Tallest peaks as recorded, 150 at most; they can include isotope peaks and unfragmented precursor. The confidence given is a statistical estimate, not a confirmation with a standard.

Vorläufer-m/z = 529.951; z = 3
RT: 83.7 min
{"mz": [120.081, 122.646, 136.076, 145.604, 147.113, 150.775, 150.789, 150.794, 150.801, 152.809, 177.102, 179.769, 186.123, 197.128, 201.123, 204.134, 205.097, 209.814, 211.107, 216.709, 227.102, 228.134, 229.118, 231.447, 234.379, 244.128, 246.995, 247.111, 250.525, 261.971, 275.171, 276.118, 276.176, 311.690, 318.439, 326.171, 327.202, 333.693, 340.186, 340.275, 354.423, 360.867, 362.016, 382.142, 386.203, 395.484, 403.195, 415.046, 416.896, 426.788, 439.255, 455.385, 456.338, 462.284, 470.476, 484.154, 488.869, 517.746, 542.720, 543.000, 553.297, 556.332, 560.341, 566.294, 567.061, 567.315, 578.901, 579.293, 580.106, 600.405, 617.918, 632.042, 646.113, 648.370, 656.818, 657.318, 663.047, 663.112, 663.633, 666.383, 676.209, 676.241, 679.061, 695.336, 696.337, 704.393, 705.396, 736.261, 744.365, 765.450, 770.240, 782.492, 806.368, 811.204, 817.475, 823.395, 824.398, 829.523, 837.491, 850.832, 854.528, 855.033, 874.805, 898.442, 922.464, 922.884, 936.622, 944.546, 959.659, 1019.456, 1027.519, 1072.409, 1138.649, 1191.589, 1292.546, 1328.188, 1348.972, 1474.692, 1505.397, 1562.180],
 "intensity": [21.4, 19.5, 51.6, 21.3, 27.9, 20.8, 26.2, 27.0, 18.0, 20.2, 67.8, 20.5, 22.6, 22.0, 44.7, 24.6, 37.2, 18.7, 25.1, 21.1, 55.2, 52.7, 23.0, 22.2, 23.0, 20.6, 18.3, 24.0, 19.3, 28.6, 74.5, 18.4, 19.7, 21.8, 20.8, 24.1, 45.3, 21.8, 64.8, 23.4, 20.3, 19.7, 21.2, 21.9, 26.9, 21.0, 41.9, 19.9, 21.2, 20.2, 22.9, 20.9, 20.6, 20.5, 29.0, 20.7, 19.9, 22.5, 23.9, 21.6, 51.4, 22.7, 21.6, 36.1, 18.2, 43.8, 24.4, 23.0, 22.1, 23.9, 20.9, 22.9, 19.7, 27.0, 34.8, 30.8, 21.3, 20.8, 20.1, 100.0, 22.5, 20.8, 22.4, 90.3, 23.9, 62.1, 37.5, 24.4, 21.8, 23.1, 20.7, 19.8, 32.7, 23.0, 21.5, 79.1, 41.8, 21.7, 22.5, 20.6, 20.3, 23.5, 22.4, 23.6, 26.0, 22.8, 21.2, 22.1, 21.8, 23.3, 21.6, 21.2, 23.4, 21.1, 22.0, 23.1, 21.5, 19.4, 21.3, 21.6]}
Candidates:
1) VQVPELVQEYQAGK - 0.99
Modified residues: none
Chemical formula: C71H114N18O23
Calculated mass: 1586.8304 Da
Backbone bonds with an ion: 10 of 13
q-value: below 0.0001
Protein: S-(hydroxymethyl)glutathione dehydrogenase (CHLRE_12g543350v5, A0A2K3D6Q9)
Precursor neutral mass: 1586.831 Da
Residues whose order the peaks leave open: V1-Q2, P4-E5, Y10-Q11
What each peak is: 147.113 [y1], 204.134 [y2], 275.171 [y3], 566.294 [y5], 695.336 [y6], 823.395 [y7], 922.464 [y8], 228.134 [b2], 327.202 [b3], 553.297 [b5], 666.383 [b6], 765.450 [b7], 186.123 [y2-H2O], 386.203 [y4-NH3], 806.368 [y7-NH3], 403.195 [y7-H2O(2+)], 211.107 [b2-NH3], 648.370 [b6-H2O], 326.171 [internal-VPE], 340.186 [internal-PEL], 439.255 [internal-VPEL], 567.315 [internal-PELVQ], 136.076 [immonium Y], 276.176 [y3 iso1], 696.337 [y6 iso1], 824.398 [y7 iso1]

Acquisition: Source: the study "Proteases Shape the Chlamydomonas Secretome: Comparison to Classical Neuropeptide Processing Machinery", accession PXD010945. Sample species: Chlamydomonas reinhardtii. Proteins were proteolysed with trypsin. Acquisition instrument: Orbitrap Fusion.